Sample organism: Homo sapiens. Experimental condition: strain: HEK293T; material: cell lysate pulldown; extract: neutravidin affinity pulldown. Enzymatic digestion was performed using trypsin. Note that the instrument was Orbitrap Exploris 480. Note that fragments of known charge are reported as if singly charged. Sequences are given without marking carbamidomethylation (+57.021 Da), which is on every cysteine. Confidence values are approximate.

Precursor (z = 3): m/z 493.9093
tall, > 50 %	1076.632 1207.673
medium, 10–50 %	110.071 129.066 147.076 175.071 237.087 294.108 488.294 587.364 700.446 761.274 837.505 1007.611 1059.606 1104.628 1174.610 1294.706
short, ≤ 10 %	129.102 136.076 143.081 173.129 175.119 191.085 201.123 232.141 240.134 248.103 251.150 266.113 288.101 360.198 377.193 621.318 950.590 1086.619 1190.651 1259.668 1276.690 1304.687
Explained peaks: y1 +R = 175.12; y2 +G = 232.14; y3 +Q = 360.20; y4 +K = 488.29; y5 +V = 587.36; y6 +L = 700.45; y7 +H = 837.51; y8 +L = 950.59; y9 +G = 1007.61; y10 +S(ph) = 1174.61; b2 +SS = 175.07; y10-H3PO4 = 1076.63; y11-H3PO4 = 1207.67; y12-H3PO4 = 1294.71; b3-H2O = 288.10; a2 = 147.08; internal LH = 251.15; H immonium = 110.07
Match: SSMS(ph)GLHLVKQGR - 90%
PTMs: phosphorylation on S4
Precursor error: -0.3 ppm
Intensity explained: 65%
Order not shown by the fragments: none